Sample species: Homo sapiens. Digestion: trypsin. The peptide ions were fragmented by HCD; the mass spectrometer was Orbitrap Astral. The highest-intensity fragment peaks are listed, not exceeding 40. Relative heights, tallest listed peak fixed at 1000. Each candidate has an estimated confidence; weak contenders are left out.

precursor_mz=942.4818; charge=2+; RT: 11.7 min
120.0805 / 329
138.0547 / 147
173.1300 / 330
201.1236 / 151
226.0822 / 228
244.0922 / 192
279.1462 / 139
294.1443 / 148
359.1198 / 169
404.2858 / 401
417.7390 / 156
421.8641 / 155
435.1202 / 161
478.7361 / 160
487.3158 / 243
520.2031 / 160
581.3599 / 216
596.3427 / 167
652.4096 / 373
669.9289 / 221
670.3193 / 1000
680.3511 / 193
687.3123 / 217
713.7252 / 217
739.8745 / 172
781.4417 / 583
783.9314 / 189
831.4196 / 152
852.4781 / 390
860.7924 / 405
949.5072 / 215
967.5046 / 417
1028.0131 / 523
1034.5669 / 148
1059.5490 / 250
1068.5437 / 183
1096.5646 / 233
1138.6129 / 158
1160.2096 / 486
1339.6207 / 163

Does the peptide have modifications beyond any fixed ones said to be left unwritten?
Yes: a TMTpro tag on the N-terminus.

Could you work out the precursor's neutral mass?
1882.949 Da, found by subtracting 1.00728 from the m/z and multiplying the difference by 2.

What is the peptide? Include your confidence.
[+304.2071]-VTFEADENENITVV 99%

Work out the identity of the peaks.
120.0805 imm F
359.1198 internal DEN
404.2858 b1
487.3158 b2-H2O
652.4096 b3
781.4417 b4
852.4781 b5
949.5072 b6-H2O
967.5046 b6
1096.5646 b7
1339.6207 b9

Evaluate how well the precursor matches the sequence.
The mass error is +0.3 ppm, as the calculated m/z is 942.4815.